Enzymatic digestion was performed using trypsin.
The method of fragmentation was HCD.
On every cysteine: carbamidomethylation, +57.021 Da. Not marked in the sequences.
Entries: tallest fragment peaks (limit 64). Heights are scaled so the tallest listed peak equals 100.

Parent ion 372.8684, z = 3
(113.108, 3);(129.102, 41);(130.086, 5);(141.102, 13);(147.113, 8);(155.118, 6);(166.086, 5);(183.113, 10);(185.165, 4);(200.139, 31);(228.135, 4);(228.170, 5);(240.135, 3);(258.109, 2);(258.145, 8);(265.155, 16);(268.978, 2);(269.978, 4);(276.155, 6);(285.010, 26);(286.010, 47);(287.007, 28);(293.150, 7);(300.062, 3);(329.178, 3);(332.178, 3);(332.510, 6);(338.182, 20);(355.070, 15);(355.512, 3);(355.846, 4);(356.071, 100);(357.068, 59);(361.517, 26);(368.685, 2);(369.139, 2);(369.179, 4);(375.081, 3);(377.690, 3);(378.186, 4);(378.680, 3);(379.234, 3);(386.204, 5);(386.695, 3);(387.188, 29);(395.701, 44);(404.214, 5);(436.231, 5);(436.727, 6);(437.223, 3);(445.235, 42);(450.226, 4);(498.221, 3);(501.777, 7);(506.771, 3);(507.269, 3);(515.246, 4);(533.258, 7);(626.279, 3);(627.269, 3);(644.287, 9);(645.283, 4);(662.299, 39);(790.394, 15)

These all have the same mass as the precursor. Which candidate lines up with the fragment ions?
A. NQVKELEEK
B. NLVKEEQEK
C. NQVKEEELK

B. b and y ions matched to peaks: 3 for A, 10 for B and 2 for C.

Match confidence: confident, 99%
Ion assignments: 147.113 y_1 +K, 276.155 y_2 +E, 404.214 y_3 +Q, 533.258 y_4 +E, 662.299 y_5 +E, 790.394 y_6 +K, 395.701 y_6^2, 445.235 y_7^2 +V, 501.777 y_8^2 +L, 228.135 b_2 +NL, 129.102 y_1-H2O, 130.086 y_1-NH3, 258.145 y_2-H2O, 386.204 y_3-H2O, 387.188 y_3-NH3, 515.246 y_4-H2O, 644.287 y_5-H2O, 386.695 y_6-H2O^2, 436.231 y_7-H2O^2, 200.139 a_2